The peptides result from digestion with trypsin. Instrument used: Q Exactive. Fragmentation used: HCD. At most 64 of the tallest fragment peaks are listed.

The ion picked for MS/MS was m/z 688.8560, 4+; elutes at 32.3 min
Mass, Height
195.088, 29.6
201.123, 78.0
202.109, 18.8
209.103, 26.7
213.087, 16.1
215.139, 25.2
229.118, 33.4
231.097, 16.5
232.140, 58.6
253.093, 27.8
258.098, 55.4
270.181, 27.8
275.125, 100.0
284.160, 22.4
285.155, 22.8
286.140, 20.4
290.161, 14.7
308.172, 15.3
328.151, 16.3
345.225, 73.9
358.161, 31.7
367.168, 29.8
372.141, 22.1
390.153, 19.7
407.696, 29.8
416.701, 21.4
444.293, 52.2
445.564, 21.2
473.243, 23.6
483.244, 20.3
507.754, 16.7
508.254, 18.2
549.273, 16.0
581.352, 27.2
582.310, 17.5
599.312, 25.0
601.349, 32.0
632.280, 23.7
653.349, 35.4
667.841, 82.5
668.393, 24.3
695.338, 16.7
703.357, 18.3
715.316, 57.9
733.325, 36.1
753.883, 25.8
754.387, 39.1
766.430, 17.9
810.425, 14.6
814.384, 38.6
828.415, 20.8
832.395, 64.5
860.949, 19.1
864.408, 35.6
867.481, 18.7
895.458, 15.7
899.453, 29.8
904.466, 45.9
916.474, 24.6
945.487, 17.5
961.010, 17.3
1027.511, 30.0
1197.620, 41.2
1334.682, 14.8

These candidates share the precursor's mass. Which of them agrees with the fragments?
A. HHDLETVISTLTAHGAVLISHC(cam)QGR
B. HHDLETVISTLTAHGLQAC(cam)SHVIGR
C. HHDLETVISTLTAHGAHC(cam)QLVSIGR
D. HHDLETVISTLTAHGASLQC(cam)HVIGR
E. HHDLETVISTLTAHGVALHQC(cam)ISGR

Choice B (HHDLETVISTLTAHGLQAC(cam)SHVIGR). Matched ions (b and y): 21 for A, 27 for B, 22 for C, 24 for D and 21 for E.

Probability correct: 99%
Assigned peaks:
195.088  int(HG)
201.123  int(TV)
209.103  int(AH)
213.087  int(ET-H2O)
215.139  int(TL)
229.118  int(DL)
231.097  int(ET)
232.140  y2
253.093  int(HD)
270.181  int(VIG)
275.125  b2
308.172  int(HGL)
345.225  y3
358.161  b6-H2O(2+)
367.168  b6(2+)
372.141  b3-H2O
390.153  b3
407.696  b7-H2O(2+)
416.701  b7(2+)
444.293  y4
445.564  y12(3+)
473.243  b8(2+)
507.754  b9-H2O(2+)
508.254  b9-H2O(2+) M+1
581.352  y5
599.312  y11(2+)
632.280  b5
667.841  y12(2+)
703.357  y13(2+)
715.316  b6-H2O
733.325  b6
753.883  y14(2+)
754.387  y14(2+) M+1
810.425  y15(2+)
814.384  b7-H2O
828.415  y7
832.395  b7
860.949  y16(2+)
895.458  y17-H2O(2+)
899.453  y8
904.466  y17(2+)
945.487  b8
961.010  y18(2+)
1027.511  y9
1197.620  y11
1334.682  y12